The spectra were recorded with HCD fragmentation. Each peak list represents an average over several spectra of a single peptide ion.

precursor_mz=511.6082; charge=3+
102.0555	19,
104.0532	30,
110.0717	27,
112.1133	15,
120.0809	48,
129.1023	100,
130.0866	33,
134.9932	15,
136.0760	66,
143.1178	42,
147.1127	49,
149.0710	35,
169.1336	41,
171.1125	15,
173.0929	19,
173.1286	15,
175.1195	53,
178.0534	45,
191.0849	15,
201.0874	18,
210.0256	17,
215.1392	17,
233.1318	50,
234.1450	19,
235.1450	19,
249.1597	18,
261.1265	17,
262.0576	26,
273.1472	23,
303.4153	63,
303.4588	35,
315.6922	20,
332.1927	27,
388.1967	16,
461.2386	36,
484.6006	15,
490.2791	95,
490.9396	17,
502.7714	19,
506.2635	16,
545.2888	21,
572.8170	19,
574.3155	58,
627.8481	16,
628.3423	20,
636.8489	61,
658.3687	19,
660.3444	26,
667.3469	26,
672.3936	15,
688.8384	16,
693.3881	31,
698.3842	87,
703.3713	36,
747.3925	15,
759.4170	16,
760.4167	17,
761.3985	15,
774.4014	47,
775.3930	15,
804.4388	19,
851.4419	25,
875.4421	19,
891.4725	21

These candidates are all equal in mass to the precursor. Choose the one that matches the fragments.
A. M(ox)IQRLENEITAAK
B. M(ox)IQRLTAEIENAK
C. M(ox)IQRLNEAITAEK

B
b and y ion matches: 9 for A, 15 for B and 10 for C.

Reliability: 99%
Peak labels: 129.1023 -> y1-H2O, 490.2791 -> precursor-CH4SO^3, 636.8489 -> y11^2, 574.3155 -> y5, 233.1318 -> a2, 147.1127 -> y1, 774.4014 -> y7, 461.2386 -> y4, 703.3713 -> y6, 130.0866 -> y1-NH3, 693.3881 -> y12^2, 104.0532 -> immonium M, 332.1927 -> y3, 273.1472 -> b4^2, 545.2888 -> b4, 628.3423 -> y11-NH3^2, 572.8170 -> y10^2, 658.3687 -> b5, 875.4421 -> y8, 102.0555 -> immonium E, 261.1265 -> b2, 627.8481 -> y11-H2O^2, 759.4170 -> b6, 775.3930 -> y7 isotope